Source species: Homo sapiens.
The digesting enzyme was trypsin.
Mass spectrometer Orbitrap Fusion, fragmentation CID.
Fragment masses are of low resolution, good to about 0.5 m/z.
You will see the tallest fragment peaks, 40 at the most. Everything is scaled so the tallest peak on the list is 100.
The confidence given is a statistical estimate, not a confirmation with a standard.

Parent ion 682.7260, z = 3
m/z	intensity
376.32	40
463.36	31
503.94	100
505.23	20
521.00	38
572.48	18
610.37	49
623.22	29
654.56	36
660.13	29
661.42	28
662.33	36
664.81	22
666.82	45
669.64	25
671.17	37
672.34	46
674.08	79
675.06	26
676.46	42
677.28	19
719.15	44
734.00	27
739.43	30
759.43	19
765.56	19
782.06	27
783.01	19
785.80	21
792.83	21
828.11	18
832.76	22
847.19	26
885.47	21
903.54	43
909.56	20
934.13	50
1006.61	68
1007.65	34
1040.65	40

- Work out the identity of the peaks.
  376.32 -> y1; 463.36 -> y2; 503.94 -> y7^2; 521.00 -> b8^2; 572.48 -> y8^2; 610.37 -> y3; 654.56 -> b11^2; 719.15 -> b12^2; 739.43 -> y4; 792.83 -> b13^2; 903.54 -> b7; 909.56 -> y6; 1006.61 -> y7; 1007.65 -> y7+i; 1040.65 -> b8

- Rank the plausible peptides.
  (tmt)-ILTTSSAHPGLEFSK(tmt)
P(correct): 0.99
Other candidates: none

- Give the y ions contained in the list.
  y1, y2, y3, y4, y6, y7 and y8.